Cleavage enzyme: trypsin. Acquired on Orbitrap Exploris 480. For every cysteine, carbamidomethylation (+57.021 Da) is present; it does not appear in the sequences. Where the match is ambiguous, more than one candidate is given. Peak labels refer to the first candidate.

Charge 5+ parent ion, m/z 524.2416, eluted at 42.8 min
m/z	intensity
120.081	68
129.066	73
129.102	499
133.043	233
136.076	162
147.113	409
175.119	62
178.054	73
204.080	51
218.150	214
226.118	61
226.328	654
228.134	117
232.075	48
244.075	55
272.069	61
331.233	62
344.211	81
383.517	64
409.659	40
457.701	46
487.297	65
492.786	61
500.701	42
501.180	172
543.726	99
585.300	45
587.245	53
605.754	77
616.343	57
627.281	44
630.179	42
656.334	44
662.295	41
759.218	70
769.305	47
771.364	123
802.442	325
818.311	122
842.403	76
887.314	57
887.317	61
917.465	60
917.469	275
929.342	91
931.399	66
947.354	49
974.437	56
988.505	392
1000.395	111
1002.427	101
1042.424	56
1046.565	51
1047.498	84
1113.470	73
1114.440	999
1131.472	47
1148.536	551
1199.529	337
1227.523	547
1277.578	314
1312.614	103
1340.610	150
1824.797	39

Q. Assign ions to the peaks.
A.
- b9, 1114.440
- y10, 1148.536
- b10, 1227.523
- y1-H2O, 129.102
- y1, 147.113
- y9, 988.505
- a10, 1199.529
- y7, 802.442
- y11, 1277.578
- y8, 917.469
- Imm-C(cam), 133.043
- y2, 218.150
- b11, 1340.610
- b2, 228.134
- a11, 1312.614
- y6++, 344.211
- b10-NH3++, 605.754
- y10+++, 383.517
- y3, 331.233
- internal CA-CO, 204.080
- internal CA, 232.075
- y19++, 1131.472
- b11-NH3++, 662.295

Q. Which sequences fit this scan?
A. INKECCHGDLLECADDRAELAK
Confidence: secure
Runners-up: none

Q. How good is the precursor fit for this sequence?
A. Calc. m/z 524.2419, error -0.5 ppm.

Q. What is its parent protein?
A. Albumin (Alb, P02770), residues 265 to 286.

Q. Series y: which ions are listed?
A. y1, y2, y3, y6, y7, y8, y9, y10, y11 and y19.